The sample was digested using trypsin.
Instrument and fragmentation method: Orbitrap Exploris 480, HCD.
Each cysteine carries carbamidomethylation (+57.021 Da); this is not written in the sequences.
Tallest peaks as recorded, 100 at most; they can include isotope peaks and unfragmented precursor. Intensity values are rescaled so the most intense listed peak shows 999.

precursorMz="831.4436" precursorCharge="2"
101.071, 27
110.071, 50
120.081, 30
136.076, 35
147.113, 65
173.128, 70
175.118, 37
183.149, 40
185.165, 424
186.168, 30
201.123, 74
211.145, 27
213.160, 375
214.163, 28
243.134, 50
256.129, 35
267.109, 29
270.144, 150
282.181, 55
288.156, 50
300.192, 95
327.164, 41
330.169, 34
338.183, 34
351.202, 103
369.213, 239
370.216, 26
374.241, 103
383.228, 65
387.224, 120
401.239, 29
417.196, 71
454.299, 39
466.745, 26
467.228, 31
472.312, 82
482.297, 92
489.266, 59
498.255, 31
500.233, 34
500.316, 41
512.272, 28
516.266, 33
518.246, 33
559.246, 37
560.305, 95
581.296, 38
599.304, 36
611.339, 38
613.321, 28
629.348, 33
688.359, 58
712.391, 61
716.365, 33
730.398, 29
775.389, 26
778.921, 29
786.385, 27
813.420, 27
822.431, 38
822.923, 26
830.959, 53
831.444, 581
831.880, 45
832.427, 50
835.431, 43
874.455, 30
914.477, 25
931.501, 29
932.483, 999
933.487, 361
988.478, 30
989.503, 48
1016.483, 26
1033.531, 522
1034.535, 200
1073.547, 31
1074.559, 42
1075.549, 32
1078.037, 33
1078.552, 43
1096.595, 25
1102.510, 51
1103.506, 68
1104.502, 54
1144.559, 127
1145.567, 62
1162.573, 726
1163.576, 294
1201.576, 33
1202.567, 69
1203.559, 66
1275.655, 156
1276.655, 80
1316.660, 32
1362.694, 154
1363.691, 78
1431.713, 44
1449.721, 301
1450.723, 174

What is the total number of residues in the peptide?
The peptide has 16 residues.

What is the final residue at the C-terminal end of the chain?
Lysine (K)

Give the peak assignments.
147.113 -> y1 +K, 374.241 -> y4 +GGL, 489.266 -> y5 +N[Deamidated], 560.305 -> y6 +A, 688.359 -> y7 +Q, 835.431 -> y8 +F, 932.483 -> y9 +P, 466.745 -> y9^2, 1033.531 -> y10 +T, 1162.573 -> y11 +E, 1275.655 -> y12 +I, 1362.694 -> y13 +S, 1449.721 -> y14 +S, 213.160 -> b2 +VL, 300.192 -> b3 +S, 387.224 -> b4 +S, 629.348 -> b6 +IE, 730.398 -> b7 +T, 1144.559 -> y11-H2O, 1431.713 -> y14-H2O, 716.365 -> y14-H2O^2, 282.181 -> b3-H2O, 369.213 -> b4-H2O, 482.297 -> b5-H2O, 611.339 -> b6-H2O, 712.391 -> b7-H2O, 185.165 -> a2, 822.431 -> p-H2O^2, 831.444 -> p^2, 173.128 -> LS-CO internal, 201.123 -> LS internal, 243.134 -> IE internal, 270.144 -> LSS-H2O internal, 288.156 -> LSS internal, 330.169 -> SIE internal, 401.239 -> LSSI internal, 417.196 -> SSIE internal, 101.071 -> immonium Q, 120.081 -> immonium F, 186.168 -> a2 iso1, 214.163 -> b2 iso1, 370.216 -> b4-H2O iso1, 933.487 -> y9 iso1, 1034.535 -> y10 iso1, 1145.567 -> y11-H2O iso1, 1163.576 -> y11 iso1, 1276.655 -> y12 iso1, 1363.691 -> y13 iso1, 1450.723 -> y14 iso1

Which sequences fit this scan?
VLSSIETPFQAN[Deamidated]GGLK - very high, 99%

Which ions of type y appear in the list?
y1, y4, y5, y6, y7, y8, y9, y10, y11, y12, y13 and y14.

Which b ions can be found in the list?
b2, b3, b4, b6 and b7.

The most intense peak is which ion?
m/z 932.483: y9, the last 9 residues (PFQANGGLK), charge 1+.